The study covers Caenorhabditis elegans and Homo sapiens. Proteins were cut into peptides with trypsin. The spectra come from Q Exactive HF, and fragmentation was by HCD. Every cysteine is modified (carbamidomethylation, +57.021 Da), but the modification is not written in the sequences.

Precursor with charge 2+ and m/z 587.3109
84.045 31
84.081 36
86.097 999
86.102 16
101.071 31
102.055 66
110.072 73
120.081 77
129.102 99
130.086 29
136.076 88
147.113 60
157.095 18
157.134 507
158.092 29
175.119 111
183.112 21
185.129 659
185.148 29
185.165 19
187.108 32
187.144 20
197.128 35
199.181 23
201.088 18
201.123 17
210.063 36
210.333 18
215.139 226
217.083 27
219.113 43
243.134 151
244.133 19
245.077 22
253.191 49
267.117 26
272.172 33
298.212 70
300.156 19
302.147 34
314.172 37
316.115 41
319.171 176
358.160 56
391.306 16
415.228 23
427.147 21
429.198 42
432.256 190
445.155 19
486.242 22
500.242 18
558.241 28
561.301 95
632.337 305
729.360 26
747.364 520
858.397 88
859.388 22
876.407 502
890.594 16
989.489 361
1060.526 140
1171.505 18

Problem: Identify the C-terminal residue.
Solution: Arginine, symbol R.

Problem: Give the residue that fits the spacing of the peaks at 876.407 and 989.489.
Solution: The two peaks differ by 113.082; this matches leucine or isoleucine (L/I), residue mass 113.084.

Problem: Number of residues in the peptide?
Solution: Residues: 11.

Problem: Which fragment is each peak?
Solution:
| m/z | ion |
|---|---|
| 175.12 | y1 +R |
| 319.17 | y3 +GS |
| 432.26 | y4 +I |
| 561.30 | y5 +E |
| 632.34 | y6 +A |
| 747.36 | y7 +D |
| 876.41 | y8 +E |
| 989.49 | y9 +L |
| 1060.53 | y10 +A |
| 185.13 | b2 +LA |
| 298.21 | b3 +L |
| 158.09 | y1-NH3 |
| 302.15 | y3-NH3 |
| 415.23 | y4-NH3 |
| 858.40 | y8-H2O |
| 486.24 | y9-H2O++ |
| 157.13 | a2 |
| 201.09 | int AE |
| 215.14 | int LE-CO |
| 217.08 | int ED-CO |
| 243.13 | int LE |
| 245.08 | int ED |
| 300.16 | int EIG |
| 314.17 | int ALE |
| 316.12 | int EDA |
| 358.16 | int LED |
| 429.20 | int ALED |
| 445.16 | int EDAE |
| 84.05 | immonium E-H2O |
| 86.10 | immonium L/I |
| 102.06 | immonium E |

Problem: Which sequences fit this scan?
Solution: LALEDAEIGSR (prob. 99%)

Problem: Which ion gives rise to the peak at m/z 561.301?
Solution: The ion observed at m/z 561.301 is y5. It represents the last 5 residues (EIGSR), charge 1+.

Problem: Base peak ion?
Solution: What appears at m/z 86.097 is immonium L/I, namely the immonium ion of leucine or isoleucine.